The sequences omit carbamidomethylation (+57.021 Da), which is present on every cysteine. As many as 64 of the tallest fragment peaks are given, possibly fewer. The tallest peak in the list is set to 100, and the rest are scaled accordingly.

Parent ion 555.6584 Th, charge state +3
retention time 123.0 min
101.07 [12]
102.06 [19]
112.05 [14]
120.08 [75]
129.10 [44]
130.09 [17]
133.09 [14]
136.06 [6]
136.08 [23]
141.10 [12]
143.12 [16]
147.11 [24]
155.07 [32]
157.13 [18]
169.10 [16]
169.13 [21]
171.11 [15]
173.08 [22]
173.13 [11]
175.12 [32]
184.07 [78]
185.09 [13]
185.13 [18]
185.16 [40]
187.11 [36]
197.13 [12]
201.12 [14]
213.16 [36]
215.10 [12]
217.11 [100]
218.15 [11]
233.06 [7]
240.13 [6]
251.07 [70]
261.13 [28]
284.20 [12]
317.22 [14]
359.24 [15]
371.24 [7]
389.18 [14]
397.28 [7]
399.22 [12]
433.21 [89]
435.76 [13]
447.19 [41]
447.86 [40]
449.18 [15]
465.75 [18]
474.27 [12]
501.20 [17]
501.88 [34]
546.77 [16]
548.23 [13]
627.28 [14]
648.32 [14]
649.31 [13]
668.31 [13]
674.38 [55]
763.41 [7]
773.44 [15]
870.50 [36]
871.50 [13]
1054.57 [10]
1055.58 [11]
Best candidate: IVLAVDPSPVSLDALR
Reliability: confident, 99%
Mods: none
Chemical formula: C75H129N19O23
Precursor mass error: +1.5 ppm
Share of listed intensity explained: 16%
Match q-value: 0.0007
Species: Chlorella vulgaris
Order not shown by the fragments: I1-V2, L3-A4, V5-S8, P9-V10, S11-L12, A14-L15
Fragment annotation: [(175.12, "y1"), (185.16, "a2"), (213.16, "b2"), (359.24, "y3"), (397.28, "b4"), (435.76, "y8++"), (474.27, "y4"), (674.38, "y6"), (870.50, "y8")]

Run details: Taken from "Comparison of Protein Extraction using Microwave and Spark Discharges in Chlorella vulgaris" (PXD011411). The specimen is from Chlorella vulgaris. The peptides result from digestion with trypsin. Measured on Q Exactive (HCD).